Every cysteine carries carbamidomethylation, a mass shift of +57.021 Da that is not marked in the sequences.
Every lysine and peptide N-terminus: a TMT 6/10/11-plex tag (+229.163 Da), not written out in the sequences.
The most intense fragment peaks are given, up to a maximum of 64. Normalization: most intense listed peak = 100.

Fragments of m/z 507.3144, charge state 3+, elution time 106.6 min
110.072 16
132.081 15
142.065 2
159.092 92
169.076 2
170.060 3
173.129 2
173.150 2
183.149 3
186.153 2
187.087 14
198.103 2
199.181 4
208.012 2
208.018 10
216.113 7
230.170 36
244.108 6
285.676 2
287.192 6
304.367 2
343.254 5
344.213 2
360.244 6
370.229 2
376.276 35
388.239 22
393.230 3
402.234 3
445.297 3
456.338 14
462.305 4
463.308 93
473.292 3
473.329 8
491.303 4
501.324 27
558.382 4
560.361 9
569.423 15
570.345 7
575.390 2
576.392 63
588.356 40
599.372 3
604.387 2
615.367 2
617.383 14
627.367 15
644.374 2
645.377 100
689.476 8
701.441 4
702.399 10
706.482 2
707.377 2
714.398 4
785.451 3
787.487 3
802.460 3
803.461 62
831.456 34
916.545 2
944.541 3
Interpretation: GTLSGWILSK
Match probability: 99%
Theoretical neutral mass: 1518.9176 Da | Protein match: Calnexin (CANX, P27824) | Taxon: Homo sapiens | Order not shown by the fragments: none
Interpreted peaks:
mz,ion
159.092,imm W
216.113,GW-CO internal
230.170,intact tag
244.108,GW internal
287.192,b_1
360.244,a_2
370.229,b_2-H2O
376.276,y_1
388.239,b_2
445.297,y_2-H2O
463.308,y_2
473.329,a_3
501.324,b_3
558.382,y_3-H2O
560.361,a_4
570.345,b_4-H2O
576.392,y_3
588.356,b_4
617.383,a_5
627.367,b_5-H2O
645.377,b_5
689.476,y_4
803.461,a_6
831.456,b_6
916.545,a_7
944.541,b_7

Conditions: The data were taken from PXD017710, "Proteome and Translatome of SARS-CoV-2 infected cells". The origin of the sample is Homo sapiens. The sample: run type: fraction series; material: cells; fraction: 8. Enzyme: trypsin. Precursors were fragmented using HCD; instrument: Q Exactive HF.